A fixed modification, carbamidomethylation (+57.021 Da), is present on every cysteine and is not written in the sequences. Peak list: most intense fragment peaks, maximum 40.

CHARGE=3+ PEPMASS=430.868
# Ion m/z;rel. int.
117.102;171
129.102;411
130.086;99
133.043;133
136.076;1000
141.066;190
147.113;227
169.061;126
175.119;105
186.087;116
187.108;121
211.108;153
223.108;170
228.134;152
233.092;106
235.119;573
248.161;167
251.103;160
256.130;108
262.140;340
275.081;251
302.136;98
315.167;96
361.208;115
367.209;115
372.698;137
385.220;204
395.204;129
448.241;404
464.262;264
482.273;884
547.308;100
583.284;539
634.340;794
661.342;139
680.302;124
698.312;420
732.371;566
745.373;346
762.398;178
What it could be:
- ANCGGVSYPHTK (99%)
Mods: only the fixed ones | Molecular formula: C54H83N17O18S | Explained intensity: 43% | Precursor neutral mass: 1289.582 Da | Stretches of unproven order: A1-N2, C3-V6, S7-Y8
What each peak is: 147.11 = y1; 248.16 = y2; 385.22 = y3; 482.27 = y4; 732.37 = y6; 186.09 = b2; 129.10 = y1-H2O; 130.09 = y1-NH3; 367.21 = y3-H2O; 464.26 = y4-H2O; 169.06 = b2-NH3; 275.08 = int CGG; 133.04 = immonium C(cam); 136.08 = immonium Y
Looks chimeric with: VQSVSVDK [z=2] - 228.13 = b2; 262.14 = y2; 315.17 = b3; 361.21 = y3; 448.24 = y4; 547.31 = y5; 634.34 = y6; 762.40 = y7

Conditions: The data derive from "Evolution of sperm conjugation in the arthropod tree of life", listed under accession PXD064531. The digesting enzyme was trypsin. Run on Orbitrap Fusion Lumos.